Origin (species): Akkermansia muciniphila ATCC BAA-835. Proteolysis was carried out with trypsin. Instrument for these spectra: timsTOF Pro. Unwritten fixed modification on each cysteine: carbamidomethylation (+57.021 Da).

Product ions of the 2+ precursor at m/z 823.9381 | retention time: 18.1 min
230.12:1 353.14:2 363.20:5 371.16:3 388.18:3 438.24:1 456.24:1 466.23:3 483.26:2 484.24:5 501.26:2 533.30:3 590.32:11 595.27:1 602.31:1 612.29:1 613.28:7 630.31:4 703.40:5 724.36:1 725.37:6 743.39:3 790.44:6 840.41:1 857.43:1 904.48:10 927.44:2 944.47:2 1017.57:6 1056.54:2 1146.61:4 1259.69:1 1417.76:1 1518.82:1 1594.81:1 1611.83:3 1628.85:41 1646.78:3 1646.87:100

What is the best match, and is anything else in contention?
QTGTLEINSLGGLSTR
Assignment confidence: 0.99
Next best: none close

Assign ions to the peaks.
230.12 -> b2; 363.20 -> y3; 371.16 -> b4-NH3; 388.18 -> b4; 483.26 -> b5-H2O; 484.24 -> b5-NH3; 501.26 -> b5; 533.30 -> y5; 590.32 -> y6; 602.31 -> a6; 612.29 -> b6-H2O; 613.28 -> b6-NH3; 630.31 -> b6; 703.40 -> y7; 743.39 -> b7; 790.44 -> y8; 840.41 -> b8-NH3; 857.43 -> b8; 904.48 -> y9; 927.44 -> b9-NH3; 944.47 -> b9; 1017.57 -> y10; 1146.61 -> y11; 1259.69 -> y12; 1417.76 -> y14; 1518.82 -> y15; 1646.87 -> prec

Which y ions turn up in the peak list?
y3, y5, y6, y7, y8, y9, y10, y11, y12, y14 and y15.

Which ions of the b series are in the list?
b2, b4, b5, b6, b7, b8 and b9.

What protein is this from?
Proton-translocating NADH-quinone oxidoreductase, chain M (Amuc_1605, B2ULN8), residues 344 to 359.

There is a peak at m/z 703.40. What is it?
What appears at m/z 703.40 is y7, namely the last 7 residues (LGGLSTR), charge 1+.